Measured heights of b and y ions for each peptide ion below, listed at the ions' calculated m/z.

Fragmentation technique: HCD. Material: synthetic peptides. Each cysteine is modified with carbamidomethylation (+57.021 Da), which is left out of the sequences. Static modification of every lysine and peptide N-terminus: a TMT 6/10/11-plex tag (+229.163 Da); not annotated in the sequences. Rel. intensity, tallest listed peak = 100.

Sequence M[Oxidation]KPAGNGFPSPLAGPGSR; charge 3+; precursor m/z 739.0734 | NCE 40
175.119 34 y1
237.127 1 y5 2+
262.151 3 y2
367.735 4 b2 2+
377.206 4 b1
377.714 14 y8 2+
416.225 13 y4
451.780 2 b4 2+
473.247 24 y5
480.291 1 b5 2+
537.312 6 b6 2+
544.284 34 y6
565.823 16 b7 2+
639.357 10 b8 2+
657.368 17 y7
731.400 7 b10 2+
734.464 2 b2
754.421 51 y8
841.453 24 y9
920.007 6 y17 2+
938.505 100 y10
1085.574 8 y11
1142.595 9 y12
1313.660 6 y14
1384.697 3 y15
1481.750 19 y16

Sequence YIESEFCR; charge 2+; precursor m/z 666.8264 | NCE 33
175.119 94 y1
335.150 12 y2
393.234 96 b1
482.218 73 y3
506.318 41 b2
611.261 7 y4
635.360 62 b3
698.293 59 y5
722.392 29 b4
827.335 29 y6
851.435 100 b5
940.419 46 y7
998.503 34 b6
1158.534 18 b7

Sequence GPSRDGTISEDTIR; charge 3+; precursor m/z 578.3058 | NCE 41
175.119 83 y1
287.192 14 b1
288.203 10 y2
314.192 8 b4 2+
371.706 19 b5 2+
389.251 63 y3
400.217 3 b6 2+
450.740 5 b7 2+
471.276 13 b3
504.278 18 y4
507.283 9 b8 2+
550.799 10 b9 2+
615.320 20 b10 2+
633.320 9 y5
672.833 100 b11 2+
720.352 51 y6
723.357 18 b12 2+
723.863 17 y13 2+
779.899 10 b13 2+
833.436 13 y7
934.484 4 y8
991.505 14 y9
1106.532 7 y10

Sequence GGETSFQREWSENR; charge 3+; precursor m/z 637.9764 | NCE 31
175.119 23 y1
289.162 65 y2
344.213 1 b2
418.204 3 y3
473.256 17 b3
488.733 2 y7 2+
505.237 12 y4
546.785 14 b8 2+
552.763 2 y8 2+
574.303 8 b4
611.307 18 b9 2+
626.297 5 y9 2+
661.335 25 b5
669.813 2 y10 2+
691.316 21 y5
704.346 11 b10 2+
720.337 24 y11 2+
747.862 15 b11 2+
808.404 12 b6
812.384 100 b12 2+
813.369 22 y13 2+
820.358 17 y6
869.405 36 b13 2+
936.462 5 b7

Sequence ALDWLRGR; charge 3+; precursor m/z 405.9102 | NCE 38
175.119 13 y1
194.624 3 y3 2+
232.140 15 y2
251.166 3 y4 2+
301.207 21 b1
344.206 100 y5 2+
388.242 2 y3
401.720 3 y6 2+
414.291 20 b2
458.262 7 y7 2+
492.795 2 b6 2+
501.326 2 y4
529.318 78 b3
687.405 4 y5
715.398 6 b4
802.432 1 y6

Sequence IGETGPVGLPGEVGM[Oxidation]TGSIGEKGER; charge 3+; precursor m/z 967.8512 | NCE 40
175.119 14 y1
343.254 18 b1
359.724 7 y4 2+
361.183 5 y3
400.276 10 b2
424.245 2 y5 2+
452.756 4 y6 2+
509.298 4 y7 2+
529.318 32 b3
552.814 3 y8 2+
581.325 20 y9 2+
630.366 22 b4
631.849 8 y10 2+
687.387 75 b5
718.441 12 y4
733.877 1 y12 2+
784.440 7 b6
847.484 3 y5
883.509 27 b7
904.505 14 y6
924.970 4 y16 2+
940.530 100 b8
1017.589 6 y7
1053.614 47 b9
1104.621 7 y8
1161.642 18 y9
1207.688 2 b11
1262.690 15 y10
1336.731 5 b12
1435.799 2 b13
1466.747 1 y12
1492.821 1 b14

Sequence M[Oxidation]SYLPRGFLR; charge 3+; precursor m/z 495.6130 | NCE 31
175.119 100 y1
288.203 4 y2
373.227 20 y6 2+
377.206 4 b1
429.769 7 y7 2+
435.271 3 y3
464.238 19 b2
492.293 38 y4
497.273 6 b6 2+
511.301 80 y8 2+
525.784 3 b7 2+
554.817 57 y9 2+
599.318 28 b8 2+
627.301 51 b3
648.394 7 y5
655.860 36 b9 2+
740.385 14 b4
745.447 4 y6

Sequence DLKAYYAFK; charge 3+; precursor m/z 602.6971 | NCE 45
345.197 100 b1
376.276 54 y1
408.273 28 b3 2+
443.792 35 b4 2+
458.281 34 b2
523.344 45 y2
525.323 38 b5 2+
594.381 43 y3
606.855 25 b6 2+
642.374 10 b7 2+
674.905 2 y7 2+
731.447 17 y8 2+
757.445 30 y4
815.539 15 b3
886.576 12 b4
920.508 19 y5
991.545 16 y6
1049.640 10 b5
1212.703 5 b6
1283.740 2 b7

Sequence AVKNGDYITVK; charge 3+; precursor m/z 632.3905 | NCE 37
301.207 10 b1
376.276 28 y1
379.270 5 b3 2+
400.276 6 b2
436.292 6 b4 2+
464.803 4 b5 2+
475.344 14 y2
522.316 100 b6 2+
576.392 29 y3
603.848 28 b7 2+
660.390 16 b8 2+
689.476 8 y4
710.914 10 b9 2+
748.448 4 y9 2+
760.448 3 b10 2+
797.982 5 y10 2+
852.539 18 y5
967.566 1 y6
1024.588 2 y7
1043.625 3 b6
1138.631 2 y8
1206.688 2 b7
1319.772 1 b8

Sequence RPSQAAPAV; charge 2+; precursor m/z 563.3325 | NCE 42
118.086 6 y1
189.123 22 y2
286.176 78 y3
349.711 48 b4 2+
357.213 5 y4
385.230 99 b5 2+
386.271 34 b1
420.748 100 b6 2+
469.274 52 b7 2+
504.793 22 b8 2+
570.356 5 b3
698.415 20 b4
769.452 53 b5
840.489 67 b6
1008.579 3 b8